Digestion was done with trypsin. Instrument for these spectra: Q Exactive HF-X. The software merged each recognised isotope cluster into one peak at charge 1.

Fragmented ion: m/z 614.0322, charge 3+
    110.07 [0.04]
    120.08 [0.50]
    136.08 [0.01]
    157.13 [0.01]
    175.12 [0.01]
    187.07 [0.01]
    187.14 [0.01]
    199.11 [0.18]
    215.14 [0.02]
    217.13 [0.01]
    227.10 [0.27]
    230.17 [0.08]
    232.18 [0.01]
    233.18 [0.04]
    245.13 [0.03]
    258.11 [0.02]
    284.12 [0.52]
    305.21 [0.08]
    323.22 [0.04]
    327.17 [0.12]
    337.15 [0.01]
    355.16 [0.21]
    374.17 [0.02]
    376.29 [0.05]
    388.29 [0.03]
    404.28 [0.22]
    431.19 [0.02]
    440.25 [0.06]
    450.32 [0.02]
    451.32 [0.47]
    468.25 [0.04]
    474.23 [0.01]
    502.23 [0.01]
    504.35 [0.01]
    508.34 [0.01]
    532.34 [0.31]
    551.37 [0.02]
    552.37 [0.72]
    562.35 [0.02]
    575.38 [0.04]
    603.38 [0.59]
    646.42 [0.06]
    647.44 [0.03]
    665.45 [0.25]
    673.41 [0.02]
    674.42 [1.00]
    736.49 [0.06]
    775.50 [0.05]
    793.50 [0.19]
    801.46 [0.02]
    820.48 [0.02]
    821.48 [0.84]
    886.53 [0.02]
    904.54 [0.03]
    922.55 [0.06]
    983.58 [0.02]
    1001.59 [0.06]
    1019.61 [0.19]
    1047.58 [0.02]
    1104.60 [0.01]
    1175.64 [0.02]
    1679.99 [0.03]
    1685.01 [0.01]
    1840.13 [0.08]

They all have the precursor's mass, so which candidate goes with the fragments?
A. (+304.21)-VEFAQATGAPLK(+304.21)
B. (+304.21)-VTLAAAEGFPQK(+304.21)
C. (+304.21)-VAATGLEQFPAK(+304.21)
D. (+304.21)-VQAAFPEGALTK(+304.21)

D, (+304.21)-VQAAFPEGALTK(+304.21). Ion matches (b and y): 2 for A, 2 for B, 2 for C and 15 for D.

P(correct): 99%
Peak annotations: 451.32 is y(1) +K(+304.21); 552.37 is y(2) +T; 665.45 is y(3) +L; 736.49 is y(4) +A; 793.50 is y(5) +G; 922.55 is y(6) +E; 1019.61 is y(7) +P; 404.28 is b(1) +(+304.21)-V; 532.34 is b(2) +Q; 603.38 is b(3) +A; 674.42 is b(4) +A; 821.48 is b(5) +F; 1047.58 is b(7) +PE; 1104.60 is b(8) +G; 1175.64 is b(9) +A; 647.44 is y(3)-H2O; 775.50 is y(5)-H2O; 904.54 is y(6)-H2O; 1001.59 is y(7)-H2O; 376.29 is a(1); 504.35 is a(2); 575.38 is a(3); 646.42 is a(4); 187.07 is internal-EG; 187.14 is internal-LT-CO; 199.11 is internal-PE-CO; 215.14 is internal-LT; 217.13 is internal-FP-CO; 227.10 is internal-PE; 245.13 is internal-FP; 258.11 is internal-EGA; 284.12 is internal-PEG; 355.16 is internal-PEGA; 374.17 is internal-FPE; 431.19 is internal-FPEG; 468.25 is internal-PEGAL; 120.08 is immonium F; 305.21 is whole tag